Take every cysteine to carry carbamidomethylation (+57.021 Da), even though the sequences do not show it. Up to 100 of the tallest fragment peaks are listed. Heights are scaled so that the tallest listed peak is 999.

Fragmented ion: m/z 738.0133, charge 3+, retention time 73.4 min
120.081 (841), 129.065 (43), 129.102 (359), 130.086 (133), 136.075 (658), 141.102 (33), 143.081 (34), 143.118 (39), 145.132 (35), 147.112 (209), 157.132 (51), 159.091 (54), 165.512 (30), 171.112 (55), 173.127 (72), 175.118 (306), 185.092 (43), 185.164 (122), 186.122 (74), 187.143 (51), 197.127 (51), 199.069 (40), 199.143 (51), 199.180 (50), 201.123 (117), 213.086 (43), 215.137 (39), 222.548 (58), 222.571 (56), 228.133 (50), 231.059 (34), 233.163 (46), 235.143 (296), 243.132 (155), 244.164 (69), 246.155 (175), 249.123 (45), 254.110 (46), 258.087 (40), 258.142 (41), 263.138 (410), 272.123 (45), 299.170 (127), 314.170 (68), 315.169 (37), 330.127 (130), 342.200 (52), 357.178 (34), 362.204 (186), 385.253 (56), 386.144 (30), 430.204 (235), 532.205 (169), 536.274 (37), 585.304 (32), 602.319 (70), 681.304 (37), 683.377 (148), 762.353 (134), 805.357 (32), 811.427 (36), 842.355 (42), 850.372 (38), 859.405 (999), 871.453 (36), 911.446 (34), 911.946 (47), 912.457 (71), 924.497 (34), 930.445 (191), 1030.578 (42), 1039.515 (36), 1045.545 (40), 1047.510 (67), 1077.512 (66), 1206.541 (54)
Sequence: VYVIEPSSMEFAPCQVEAR [high, 99%]
Calculated mass: 2211.0340 Da
Taxon: Mus musculus
Precursor neutral mass: 2211.018 Da
Order taken from the database: V1-Y2, I4-M9, Q15-E17
Peak identities:
859.405 y7
120.081 immonium F
136.075 immonium Y
263.138 b2
175.118 y1
235.143 a2
430.204 y7^2
930.445 y8
362.204 b3
246.155 y2
532.205 int(PSSME)
243.132 int(IE)
683.377 b6-H2O
762.353 y6
602.319 y5
1077.512 y9
1206.541 y10
342.200 int(VIE)
228.133 int(QV)
254.110 int(PSS-H2O)
272.123 int(PSS)
185.092 int(PS)
215.137 int(IE-CO)
357.178 int(QVE)
585.304 y5-NH3
386.144 int(PCQ)

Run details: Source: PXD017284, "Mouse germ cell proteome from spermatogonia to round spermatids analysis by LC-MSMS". Taxonomy: Mus musculus. Sample details: material: male germ cells; fraction: fraction 2. The peptides come from proteins digested with trypsin. The measurements used Q Exactive HF as the mass spectrometer and HCD for fragmentation.